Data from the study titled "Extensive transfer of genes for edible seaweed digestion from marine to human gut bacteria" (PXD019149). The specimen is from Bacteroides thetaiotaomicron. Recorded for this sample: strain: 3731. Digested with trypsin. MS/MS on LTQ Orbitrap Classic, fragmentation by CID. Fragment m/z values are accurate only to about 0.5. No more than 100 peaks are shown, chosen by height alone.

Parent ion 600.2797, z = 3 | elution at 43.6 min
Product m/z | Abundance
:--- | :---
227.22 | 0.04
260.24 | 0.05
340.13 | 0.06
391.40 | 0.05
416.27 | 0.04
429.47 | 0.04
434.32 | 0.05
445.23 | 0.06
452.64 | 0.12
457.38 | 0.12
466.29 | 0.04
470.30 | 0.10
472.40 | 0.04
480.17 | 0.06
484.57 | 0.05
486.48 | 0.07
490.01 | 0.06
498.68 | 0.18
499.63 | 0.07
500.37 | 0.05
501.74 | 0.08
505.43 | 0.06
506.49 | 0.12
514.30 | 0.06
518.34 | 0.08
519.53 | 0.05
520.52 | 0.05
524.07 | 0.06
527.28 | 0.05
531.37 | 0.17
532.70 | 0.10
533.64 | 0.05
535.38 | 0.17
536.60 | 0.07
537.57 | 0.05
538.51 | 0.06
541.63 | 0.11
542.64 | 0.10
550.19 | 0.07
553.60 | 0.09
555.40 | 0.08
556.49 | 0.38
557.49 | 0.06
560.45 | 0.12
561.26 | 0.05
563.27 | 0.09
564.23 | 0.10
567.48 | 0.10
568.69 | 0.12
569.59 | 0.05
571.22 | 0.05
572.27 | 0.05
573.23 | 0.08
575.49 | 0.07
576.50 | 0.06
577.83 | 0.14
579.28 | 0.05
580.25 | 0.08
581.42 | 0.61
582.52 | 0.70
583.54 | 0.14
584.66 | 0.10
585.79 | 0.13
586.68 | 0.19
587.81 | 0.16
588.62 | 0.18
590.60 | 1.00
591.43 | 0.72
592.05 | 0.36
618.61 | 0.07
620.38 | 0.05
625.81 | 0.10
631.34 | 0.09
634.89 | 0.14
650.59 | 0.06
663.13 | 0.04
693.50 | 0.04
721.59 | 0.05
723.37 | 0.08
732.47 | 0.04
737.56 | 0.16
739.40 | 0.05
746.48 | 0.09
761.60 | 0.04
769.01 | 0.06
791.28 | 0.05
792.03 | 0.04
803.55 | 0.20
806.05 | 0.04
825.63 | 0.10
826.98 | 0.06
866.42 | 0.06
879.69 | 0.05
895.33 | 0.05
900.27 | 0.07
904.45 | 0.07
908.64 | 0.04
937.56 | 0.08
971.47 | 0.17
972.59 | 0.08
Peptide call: VGM(+15.99)NISNYTGDADLNAK
Confidence in the match: very high
Monoisotopic mass: 1797.8203 Da
Explained intensity: 15%
Cleavages seen: 7 of 16
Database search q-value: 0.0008
Order taken from the database: V1-I5, S6-N7, D13-K17
Assignments:
  560.45 y5
  631.34 y6
  746.48 y7
  803.55 y8
  904.45 y9
  634.89 y12++
  531.37 b5
  732.47 b7
  582.52 y11-H2O++
  518.34 b10-H2O++
  561.26 y5 isotope